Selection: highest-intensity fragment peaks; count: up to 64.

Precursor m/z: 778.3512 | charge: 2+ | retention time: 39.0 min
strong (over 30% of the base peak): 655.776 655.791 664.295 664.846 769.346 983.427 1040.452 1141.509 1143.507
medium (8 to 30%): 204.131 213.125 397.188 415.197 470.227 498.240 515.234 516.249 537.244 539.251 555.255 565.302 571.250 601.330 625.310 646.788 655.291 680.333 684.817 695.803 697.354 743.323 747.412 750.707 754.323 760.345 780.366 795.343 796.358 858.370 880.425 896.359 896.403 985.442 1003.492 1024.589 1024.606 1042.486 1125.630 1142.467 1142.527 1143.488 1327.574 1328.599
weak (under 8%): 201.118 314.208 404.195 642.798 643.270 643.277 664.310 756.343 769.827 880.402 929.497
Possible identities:
* EVWTGSTDDDFVGK (almost certain, 99%)
Modified residues: none; Molecular formula: C68H98N16O26; Share of listed intensity explained: 50%; Source protein: Acetate--CoA ligase (NEF87_005086, A0ABY6HZQ2); Organism: Candidatus Lokiarchaeum; Observed mass: 1554.688 Da; Stretches of unproven order: E1-V2, D10-V12, G13-K14
Identified fragments:
- y2, 204.131
- y5, 565.302
- y6, 680.333
- y7, 795.343
- y8, 896.403
- y9, 983.427
- y10, 1040.452
- y11, 1141.509
- y11++, 571.250
- y12, 1327.574
- y12++, 664.295
- b3, 415.197
- b4, 516.249
- y12-H2O++, 655.291
- y12-NH3++, 655.776
- b3-H2O, 397.188
- b4-H2O, 498.240
- b5-H2O, 555.255
- b7-H2O, 743.323
- b8-H2O, 858.370
- precursor-H2O++, 769.346
- precursor-NH3++, 769.827

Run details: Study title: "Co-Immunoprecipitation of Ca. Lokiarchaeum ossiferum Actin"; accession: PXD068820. The sample analysed here came from Candidatus Lokiarchaeum ossiferum. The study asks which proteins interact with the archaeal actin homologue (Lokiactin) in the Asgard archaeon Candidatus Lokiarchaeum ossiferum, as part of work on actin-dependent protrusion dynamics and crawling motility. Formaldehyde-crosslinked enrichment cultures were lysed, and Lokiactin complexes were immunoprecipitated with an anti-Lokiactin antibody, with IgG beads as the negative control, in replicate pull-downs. Conditions of this sample: material: formaldehyde-crosslinked cell lysate; treatment: IgG beads (control); extract: immunoprecipitation, on-bead digest. Cleaved with trypsin. Tandem mass spectra were obtained on timsTOF HT.